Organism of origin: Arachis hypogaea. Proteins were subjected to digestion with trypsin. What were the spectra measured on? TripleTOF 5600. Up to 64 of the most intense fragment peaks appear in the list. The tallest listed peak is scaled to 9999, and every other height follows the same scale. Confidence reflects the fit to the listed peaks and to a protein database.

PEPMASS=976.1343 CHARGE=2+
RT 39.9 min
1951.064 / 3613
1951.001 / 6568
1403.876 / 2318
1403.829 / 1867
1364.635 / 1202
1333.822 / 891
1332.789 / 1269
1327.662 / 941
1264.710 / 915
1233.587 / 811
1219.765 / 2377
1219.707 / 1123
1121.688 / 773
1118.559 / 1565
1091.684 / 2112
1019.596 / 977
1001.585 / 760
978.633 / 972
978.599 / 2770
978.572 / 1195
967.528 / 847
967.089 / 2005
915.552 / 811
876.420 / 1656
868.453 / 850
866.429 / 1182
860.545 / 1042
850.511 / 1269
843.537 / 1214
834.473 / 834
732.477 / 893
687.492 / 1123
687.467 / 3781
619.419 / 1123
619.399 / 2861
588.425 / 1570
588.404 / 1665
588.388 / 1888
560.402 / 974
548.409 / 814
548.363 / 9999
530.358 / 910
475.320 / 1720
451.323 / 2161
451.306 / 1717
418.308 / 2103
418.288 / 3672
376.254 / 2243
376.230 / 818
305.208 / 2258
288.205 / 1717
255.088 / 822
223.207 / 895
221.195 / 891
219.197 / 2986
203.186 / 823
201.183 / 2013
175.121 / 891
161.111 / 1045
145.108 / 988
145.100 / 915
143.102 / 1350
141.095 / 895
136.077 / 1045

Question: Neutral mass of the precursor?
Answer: M = (m/z − 1.00728) × 2 = 1950.254 Da.

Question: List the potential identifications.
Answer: (itraq8)-IGLVYQIQIAPK(itraq8) [0.99]

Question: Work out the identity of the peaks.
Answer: 136.077 -> imm(Y); 451.323 -> y1; 475.320 -> b2; 530.358 -> y2-H2O; 548.363 -> y2; 560.402 -> a3; 588.404 -> b3; 619.399 -> y3; 687.467 -> b4; 843.537 -> y5-NH3; 860.545 -> y5; 967.089 -> prec-H2O++; 978.599 -> b6; 1091.684 -> b7; 1403.876 -> b10

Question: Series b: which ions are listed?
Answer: b2, b3, b4, b6, b7 and b10.

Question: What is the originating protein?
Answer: SCP2 domain-containing protein (Ahy_B06g086022, A0A444YWH7), residues 33 to 44.